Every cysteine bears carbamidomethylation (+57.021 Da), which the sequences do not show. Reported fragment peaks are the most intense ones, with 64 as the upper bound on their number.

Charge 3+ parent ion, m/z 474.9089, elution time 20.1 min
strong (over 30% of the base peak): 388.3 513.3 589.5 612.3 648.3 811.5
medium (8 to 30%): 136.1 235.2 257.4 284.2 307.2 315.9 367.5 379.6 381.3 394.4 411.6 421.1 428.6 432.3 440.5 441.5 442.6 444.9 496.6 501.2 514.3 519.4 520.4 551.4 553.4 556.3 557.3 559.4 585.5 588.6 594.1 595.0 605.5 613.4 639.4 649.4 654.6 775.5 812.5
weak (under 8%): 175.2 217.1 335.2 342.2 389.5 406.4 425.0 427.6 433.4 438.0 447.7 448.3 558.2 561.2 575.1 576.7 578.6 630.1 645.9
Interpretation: RFQSEYVTQHK 98%
Modified residues: none
Theoretical neutral mass: 1421.7052 Da
Share of listed intensity explained: 52%
Cleavages seen: 6 of 10
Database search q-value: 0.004
Measured neutral mass: 1421.705 Da
Residues whose order the peaks leave open: R1-Q3, T8-Q9, H10-K11
Fragment ions:
136.1: imm(Y)
257.4: y4^2
284.2: y2
315.9: b5-H2O^2
388.3: y6^2
406.4: b6^2
432.3: b3
433.4: b3 isotope
496.6: y8^2
513.3: y4
514.3: y4 isotope
519.4: b4
612.3: y5
613.4: y5 isotope
648.3: b5
649.4: b5 isotope
775.5: y6
811.5: b6
812.5: b6 isotope

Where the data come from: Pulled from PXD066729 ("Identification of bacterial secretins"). Conditions of this sample: organism: Myxococcus xanthus; strain: DK1622; material: cell envelope. The protease here was trypsin. Acquisition: CID on LTQ Orbitrap Elite. Fragment masses are of low resolution, good to about 0.5 m/z.